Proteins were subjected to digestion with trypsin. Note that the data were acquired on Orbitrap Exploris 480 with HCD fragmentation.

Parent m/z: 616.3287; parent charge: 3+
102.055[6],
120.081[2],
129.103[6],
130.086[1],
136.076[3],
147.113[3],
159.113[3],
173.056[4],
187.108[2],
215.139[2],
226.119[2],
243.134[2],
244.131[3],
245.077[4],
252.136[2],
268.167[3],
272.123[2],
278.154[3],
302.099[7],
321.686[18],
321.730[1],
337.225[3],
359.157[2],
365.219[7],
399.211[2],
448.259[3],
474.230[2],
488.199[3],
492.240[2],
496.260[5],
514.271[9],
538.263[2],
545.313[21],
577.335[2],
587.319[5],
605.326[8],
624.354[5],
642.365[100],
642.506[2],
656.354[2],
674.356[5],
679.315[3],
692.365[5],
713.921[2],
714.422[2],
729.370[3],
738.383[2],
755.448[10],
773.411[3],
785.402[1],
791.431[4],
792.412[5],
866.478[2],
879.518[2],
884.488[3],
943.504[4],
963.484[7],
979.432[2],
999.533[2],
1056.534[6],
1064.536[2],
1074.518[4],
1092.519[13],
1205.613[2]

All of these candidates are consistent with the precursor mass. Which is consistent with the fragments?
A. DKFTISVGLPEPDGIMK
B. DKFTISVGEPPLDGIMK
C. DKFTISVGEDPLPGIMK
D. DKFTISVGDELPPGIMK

Candidate D. For the b and y ions, the match counts are 12 for A, 13 for B, 15 for C and 20 for D.

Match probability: 0.99
Interpreted peaks: 102.055 is imm. E | 120.081 is imm. F | 129.103 is y1-18 | 130.086 is y1-17 | 147.113 is y1 | 159.113 is internal SV-28 | 173.056 is internal GD | 187.108 is internal SV | 215.139 is internal TI | 226.119 is b2-18 | 243.134 is internal EL | 244.131 is b2 | 245.077 is internal DE | 252.136 is internal PPG | 268.167 is internal PGI | 272.123 is internal VGD | 278.154 is y2 | 302.099 is internal GDE | 321.686 is y6(2+) | 359.157 is internal SVGD | 365.219 is internal LPPG | 448.259 is y4 | 474.230 is b4-18 | 492.240 is b4 | 496.260 is internal PPGIM | 545.313 is y5 | 577.335 is a5 | 587.319 is b5-18 | 605.326 is b5 | 642.365 is y6 | 674.356 is b6-18 | 692.365 is b6 | 755.448 is y7 | 773.411 is b7-18 | 785.402 is b15(2+) | 791.431 is b7 | 866.478 is y16(2+) | 884.488 is y8 | 963.484 is b9 | 999.533 is y9 | 1056.534 is y10 | 1074.518 is b10-18 | 1092.519 is b10 | 1205.613 is b11